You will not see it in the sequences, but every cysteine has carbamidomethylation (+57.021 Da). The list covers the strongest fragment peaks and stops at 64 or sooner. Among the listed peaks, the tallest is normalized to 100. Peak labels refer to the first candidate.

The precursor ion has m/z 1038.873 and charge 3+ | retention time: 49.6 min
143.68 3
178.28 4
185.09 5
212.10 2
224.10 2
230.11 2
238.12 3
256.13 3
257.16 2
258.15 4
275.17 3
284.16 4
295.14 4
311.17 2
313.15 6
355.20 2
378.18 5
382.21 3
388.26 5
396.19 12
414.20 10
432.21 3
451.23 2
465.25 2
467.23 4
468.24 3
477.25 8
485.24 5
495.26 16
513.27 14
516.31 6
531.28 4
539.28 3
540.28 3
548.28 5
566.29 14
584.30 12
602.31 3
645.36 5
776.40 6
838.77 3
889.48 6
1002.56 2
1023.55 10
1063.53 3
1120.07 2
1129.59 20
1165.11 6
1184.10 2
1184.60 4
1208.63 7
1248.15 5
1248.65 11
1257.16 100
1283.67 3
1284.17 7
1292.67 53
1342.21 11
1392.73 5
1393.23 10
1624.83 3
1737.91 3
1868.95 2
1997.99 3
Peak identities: 275.17 [y2] | 388.26 [y3] | 516.31 [y4] | 645.36 [y5] | 776.40 [y6] | 889.48 [y7] | 1002.56 [y8] | 1023.55 [y18^2] | 1129.59 [y20^2] | 1165.11 [y21^2] | 1208.63 [y22^2] | 1257.16 [y23^2] | 1292.67 [y24^2] | 1342.21 [y25^2] | 1392.73 [y26^2] | 230.11 [b3] | 432.21 [b5] | 531.28 [b6] | 602.31 [b7] | 257.16 [y2-H2O] | 258.15 [y2-NH3] | 1248.15 [y23-H2O^2] | 1248.65 [y23-NH3^2] | 1283.67 [y24-H2O^2] | 1284.17 [y24-NH3^2] | 212.10 [b3-H2O] | 313.15 [b4-H2O] | 414.20 [b5-H2O] | 513.27 [b6-H2O] | 584.30 [b7-H2O] | 185.09 [int(PS)] | 238.12 [int(APS-H2O)] | 256.13 [int(APS)] | 355.20 [int(VAPS)] | 1393.23 [y26^2 13C]
Candidate: AGTTTVAPSAPDISANSRSLSQILMEQLQK
How sure: 0.99
Alternative assignments: none found
PTMs: none; Cleavages seen: 16 of 29; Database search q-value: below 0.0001; Protein: Little elongation complex subunit 2 (ICE2, Q659A1); Residues whose order the peaks leave open: A1-T3, P11-D12, I13-Q22, Q29-K30

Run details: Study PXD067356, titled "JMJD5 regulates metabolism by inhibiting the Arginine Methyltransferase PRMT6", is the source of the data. Organisms in this study: Homo sapiens and Mus musculus. Recorded for this sample: genotype: JMJD5 wild type. Proteolysis: trypsin. These are HCD spectra acquired on Orbitrap Fusion Lumos.